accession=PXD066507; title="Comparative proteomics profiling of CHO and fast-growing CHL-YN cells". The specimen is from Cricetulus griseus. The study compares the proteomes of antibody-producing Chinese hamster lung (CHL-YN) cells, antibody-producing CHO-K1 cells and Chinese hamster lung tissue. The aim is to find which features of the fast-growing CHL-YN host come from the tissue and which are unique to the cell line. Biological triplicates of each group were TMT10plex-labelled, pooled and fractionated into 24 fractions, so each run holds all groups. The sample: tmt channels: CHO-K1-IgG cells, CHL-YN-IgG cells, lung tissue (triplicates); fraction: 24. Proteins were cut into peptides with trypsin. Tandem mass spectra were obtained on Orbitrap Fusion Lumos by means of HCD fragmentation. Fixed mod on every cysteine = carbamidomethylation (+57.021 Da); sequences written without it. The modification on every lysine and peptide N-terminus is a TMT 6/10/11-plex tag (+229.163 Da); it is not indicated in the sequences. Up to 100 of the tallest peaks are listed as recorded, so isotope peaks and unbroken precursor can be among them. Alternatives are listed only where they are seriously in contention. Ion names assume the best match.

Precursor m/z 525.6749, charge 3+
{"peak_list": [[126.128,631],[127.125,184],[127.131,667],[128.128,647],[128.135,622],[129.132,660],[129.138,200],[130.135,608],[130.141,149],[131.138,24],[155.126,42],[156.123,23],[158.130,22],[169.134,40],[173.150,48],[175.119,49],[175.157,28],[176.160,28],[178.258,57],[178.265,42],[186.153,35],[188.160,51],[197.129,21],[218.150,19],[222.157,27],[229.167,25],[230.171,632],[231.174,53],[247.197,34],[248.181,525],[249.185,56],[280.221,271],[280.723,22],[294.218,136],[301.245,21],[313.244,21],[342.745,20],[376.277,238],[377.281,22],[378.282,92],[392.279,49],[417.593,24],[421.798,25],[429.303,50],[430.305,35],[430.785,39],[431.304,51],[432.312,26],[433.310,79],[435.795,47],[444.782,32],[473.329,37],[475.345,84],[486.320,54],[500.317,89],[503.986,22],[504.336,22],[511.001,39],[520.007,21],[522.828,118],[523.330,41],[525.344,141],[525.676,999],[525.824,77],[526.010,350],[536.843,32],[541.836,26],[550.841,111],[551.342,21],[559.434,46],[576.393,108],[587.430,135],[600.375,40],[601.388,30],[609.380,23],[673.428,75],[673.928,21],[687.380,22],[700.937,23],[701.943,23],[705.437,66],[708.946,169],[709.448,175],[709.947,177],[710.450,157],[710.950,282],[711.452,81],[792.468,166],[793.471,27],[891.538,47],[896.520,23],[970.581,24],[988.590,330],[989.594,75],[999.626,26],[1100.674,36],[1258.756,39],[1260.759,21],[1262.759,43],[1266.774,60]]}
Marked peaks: 376.277 y1; 475.345 y2; 576.393 y3; 705.437 y4; 792.468 y5; 891.538 y6; 988.590 y7; 587.430 b1; 294.218 b1 2+; 342.745 b2 2+; 392.279 b3 2+; 435.795 b4 2+; 999.626 b5; 500.317 b5 2+; 1100.674 b6; 550.841 b6 2+; 600.375 b7 2+; 970.581 y7-H2O; 541.836 b6-H2O 2+; 559.434 a1; 525.676 precursor 3+; 230.171 cleaved tag; 126.128 reporter; 127.125 reporter; 127.131 reporter; 128.128 reporter; 128.135 reporter; 129.132 reporter; 129.138 reporter; 130.135 reporter; 130.141 reporter; 131.138 reporter; 231.174 cleaved tag 13C; 377.281 y1 13C; 526.010 precursor 3+ 13C; 551.342 b6 2+ 13C; 793.471 y5 13C; 989.594 y7 13C
Candidate sequences:
#1 KPVSETVK: secure, 99%
PTMs: only the fixed ones
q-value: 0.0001
Residues the ladder does not order: none